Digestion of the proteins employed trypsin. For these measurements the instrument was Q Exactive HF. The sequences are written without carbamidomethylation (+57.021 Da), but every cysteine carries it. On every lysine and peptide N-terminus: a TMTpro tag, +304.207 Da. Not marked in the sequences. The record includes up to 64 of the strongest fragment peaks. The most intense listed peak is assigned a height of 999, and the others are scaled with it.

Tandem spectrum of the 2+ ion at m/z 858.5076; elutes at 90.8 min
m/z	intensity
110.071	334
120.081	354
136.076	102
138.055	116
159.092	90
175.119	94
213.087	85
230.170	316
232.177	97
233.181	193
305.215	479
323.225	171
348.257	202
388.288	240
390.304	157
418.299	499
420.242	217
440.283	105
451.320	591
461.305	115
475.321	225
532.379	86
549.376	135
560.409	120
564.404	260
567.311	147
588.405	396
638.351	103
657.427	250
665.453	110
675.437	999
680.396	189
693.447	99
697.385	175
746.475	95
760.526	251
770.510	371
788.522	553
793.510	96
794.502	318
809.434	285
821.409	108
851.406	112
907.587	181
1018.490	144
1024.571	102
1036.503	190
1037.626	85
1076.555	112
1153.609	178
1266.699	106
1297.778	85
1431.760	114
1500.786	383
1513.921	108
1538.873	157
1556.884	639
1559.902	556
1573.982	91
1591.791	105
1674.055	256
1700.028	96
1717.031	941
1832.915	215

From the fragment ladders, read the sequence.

Precursor m/z 858.5076 at 2+ works out to 1715.001 Da neutral mass.

y series, read from the C-terminus, starting from water plus a proton (19.018):
y1 451.320: +432.302 = K(+304.21)
y2 564.404: +113.084 = L/I
y3 693.447: +129.043 = E
y4 794.502: +101.055 = T
y5 907.587: +113.085 = L/I
Subtract the last y ion from the whole peptide (MH+): 808.42 = an unread stretch

For the b series, read from the N-terminus and start from a proton (1.007):
b1 420.242: +419.235 = a gap consistent with D, after taking off the terminal +304.21
b2 567.311: +147.069 = F
b3 680.396: +113.085 = L/I
b4 809.434: +129.038 = E

Partial sequence: <419.235>FLELTELK. Read L as L or I.

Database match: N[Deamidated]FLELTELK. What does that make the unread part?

- [TMTpro]-N[Deamidated]: calculated 419.234, observed 419.235
Peptide mass: 1715.000 Da (calculated).

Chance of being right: 99%
Labelled peaks: 675.437 [y3-18]; 451.320 [y1]; 305.215 [tag ion]; 120.081 [imm F]; 794.502 [y4]; 809.434 [b4]; 564.404 [y2]; 420.242 [b1]; 680.396 [b3]; 907.587 [y5]; 567.311 [b2]; 693.447 [y3]